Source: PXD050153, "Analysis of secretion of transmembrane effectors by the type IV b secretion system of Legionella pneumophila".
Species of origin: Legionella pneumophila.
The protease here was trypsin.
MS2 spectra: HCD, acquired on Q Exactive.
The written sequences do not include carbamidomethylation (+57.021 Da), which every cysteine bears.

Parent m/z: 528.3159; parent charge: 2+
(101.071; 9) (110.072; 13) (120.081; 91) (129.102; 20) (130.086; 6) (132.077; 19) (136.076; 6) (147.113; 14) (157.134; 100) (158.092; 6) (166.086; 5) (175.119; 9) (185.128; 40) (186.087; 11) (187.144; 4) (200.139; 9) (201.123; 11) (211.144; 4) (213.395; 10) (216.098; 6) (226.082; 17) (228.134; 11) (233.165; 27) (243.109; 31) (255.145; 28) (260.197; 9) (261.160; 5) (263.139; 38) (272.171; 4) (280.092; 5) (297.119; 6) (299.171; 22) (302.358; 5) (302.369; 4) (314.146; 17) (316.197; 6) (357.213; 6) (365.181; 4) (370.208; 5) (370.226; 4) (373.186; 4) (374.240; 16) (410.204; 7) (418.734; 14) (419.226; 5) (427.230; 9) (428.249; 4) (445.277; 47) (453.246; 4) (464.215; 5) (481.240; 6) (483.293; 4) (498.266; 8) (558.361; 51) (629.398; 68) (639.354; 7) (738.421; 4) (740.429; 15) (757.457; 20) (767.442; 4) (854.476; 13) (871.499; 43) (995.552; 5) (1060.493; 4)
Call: ALNQAIANLK - very strong, 99%
Chemical formula: C46H82N14O14; Calculated monoisotopic mass: 1054.6135 Da; Precursor mass error: +3.6 ppm; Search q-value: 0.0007; Peptide ends: one end was not made by the enzyme; Residues whose order the peaks leave open: A1-L2
Ion assignments:
157.134: a2+
629.398: y6+
558.361: y5+
445.277: y4+
871.499: y8+
185.128: b2+
243.109: internal NQ
299.171: b3+
129.102: y1-H2O+
757.457: y7+
314.146: internal NQA
374.240: y3+
740.429: y7-NH3+
147.113: y1+
854.476: y8-NH3+
228.134: internal LN
186.087: internal AN
427.230: b4+
260.197: y2+
101.071: Imm-Q
200.139: internal LN-CO
498.266: b5+
410.204: b4-NH3+
357.213: y3-NH3+
158.092: internal AN-CO
481.240: b5-NH3+
130.086: y1-NH3+
370.208: internal AIAN
428.249: y4-NH3+